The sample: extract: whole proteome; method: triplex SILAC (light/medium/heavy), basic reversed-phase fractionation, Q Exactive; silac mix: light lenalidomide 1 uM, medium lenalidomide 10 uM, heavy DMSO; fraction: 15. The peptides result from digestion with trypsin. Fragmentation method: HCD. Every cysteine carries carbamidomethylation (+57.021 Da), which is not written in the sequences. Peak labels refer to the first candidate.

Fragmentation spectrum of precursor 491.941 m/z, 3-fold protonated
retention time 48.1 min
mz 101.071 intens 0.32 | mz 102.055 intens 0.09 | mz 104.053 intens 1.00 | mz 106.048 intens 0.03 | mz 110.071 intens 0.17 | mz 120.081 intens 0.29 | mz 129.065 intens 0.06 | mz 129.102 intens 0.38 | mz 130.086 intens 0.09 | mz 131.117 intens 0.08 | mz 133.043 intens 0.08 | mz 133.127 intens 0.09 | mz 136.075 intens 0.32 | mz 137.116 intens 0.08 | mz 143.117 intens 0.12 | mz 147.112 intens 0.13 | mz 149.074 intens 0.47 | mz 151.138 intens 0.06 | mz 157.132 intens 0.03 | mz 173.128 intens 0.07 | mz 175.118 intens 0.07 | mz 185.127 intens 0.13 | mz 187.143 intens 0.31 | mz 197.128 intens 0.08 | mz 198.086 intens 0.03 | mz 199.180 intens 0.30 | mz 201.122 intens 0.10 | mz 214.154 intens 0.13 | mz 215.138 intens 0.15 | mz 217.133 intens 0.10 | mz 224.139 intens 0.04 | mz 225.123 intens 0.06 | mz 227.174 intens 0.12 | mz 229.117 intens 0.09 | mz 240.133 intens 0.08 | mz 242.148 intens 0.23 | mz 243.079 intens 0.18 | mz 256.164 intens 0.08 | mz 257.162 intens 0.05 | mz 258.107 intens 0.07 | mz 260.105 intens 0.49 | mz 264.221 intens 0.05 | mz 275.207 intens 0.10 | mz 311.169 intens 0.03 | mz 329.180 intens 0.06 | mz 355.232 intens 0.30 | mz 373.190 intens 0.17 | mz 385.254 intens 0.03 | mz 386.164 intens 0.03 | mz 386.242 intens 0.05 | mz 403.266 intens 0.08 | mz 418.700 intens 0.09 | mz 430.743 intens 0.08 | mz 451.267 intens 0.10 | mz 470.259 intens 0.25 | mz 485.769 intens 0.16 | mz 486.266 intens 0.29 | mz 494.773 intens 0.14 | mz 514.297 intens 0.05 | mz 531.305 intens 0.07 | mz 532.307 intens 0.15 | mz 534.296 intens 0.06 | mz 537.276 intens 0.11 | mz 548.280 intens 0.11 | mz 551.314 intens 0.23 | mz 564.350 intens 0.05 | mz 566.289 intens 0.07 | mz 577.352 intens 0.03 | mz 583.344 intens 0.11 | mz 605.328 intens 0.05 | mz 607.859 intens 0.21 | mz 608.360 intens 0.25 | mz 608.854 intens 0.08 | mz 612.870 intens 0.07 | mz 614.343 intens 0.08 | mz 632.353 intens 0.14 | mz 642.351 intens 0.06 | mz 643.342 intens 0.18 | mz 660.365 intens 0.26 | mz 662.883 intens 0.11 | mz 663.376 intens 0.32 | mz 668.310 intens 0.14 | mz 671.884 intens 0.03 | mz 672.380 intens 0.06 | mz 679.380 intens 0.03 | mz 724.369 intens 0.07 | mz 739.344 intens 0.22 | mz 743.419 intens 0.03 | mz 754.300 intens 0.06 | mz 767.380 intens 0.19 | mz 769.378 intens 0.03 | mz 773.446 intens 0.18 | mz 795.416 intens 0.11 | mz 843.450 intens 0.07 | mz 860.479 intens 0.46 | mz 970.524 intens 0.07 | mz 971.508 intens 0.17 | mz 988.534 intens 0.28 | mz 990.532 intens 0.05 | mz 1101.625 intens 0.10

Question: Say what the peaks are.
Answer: 147.112 (y1), 275.207 (y2), 403.266 (y3), 532.307 (y4), 660.365 (y5), 773.446 (y6), 860.479 (y7), 430.743 (y7++), 988.534 (y8), 494.773 (y8++), 1101.625 (y9), 551.314 (y9++), 607.859 (y10++), 671.884 (y11++), 260.105 (b2), 373.190 (b3), 129.102 (y1-H2O), 130.086 (y1-NH3), 385.254 (y3-H2O), 386.242 (y3-NH3), 514.297 (y4-H2O), 642.351 (y5-H2O), 643.342 (y5-NH3), 843.450 (y7-NH3), 970.524 (y8-H2O), 971.508 (y8-NH3), 485.769 (y8-H2O++), 662.883 (y11-H2O++), 663.376 (y11-NH3++), 243.079 (b2-NH3), 173.128 (int(SL-CO)), 199.180 (int(LL-CO)), 201.122 (int(SL)), 214.154 (int(QL-CO)), 227.174 (int(LL)), 242.148 (int(QL)), 257.162 (int(QK)), 258.107 (int(QE)), 311.169 (int(LQS-H2O)), 329.180 (int(LQS)), 355.232 (int(QLL)), 386.164 (int(QEQ)), 101.071 (imm Q), 102.055 (imm E), 104.053 (imm M), 608.360 (y10++ isotope)

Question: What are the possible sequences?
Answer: MQLLQSLQEQKK
Confidence: confident, 99%

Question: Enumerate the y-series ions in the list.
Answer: y1, y2, y3, y4, y5, y6, y7, y8, y9, y10 and y11.

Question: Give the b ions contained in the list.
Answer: b2 and b3.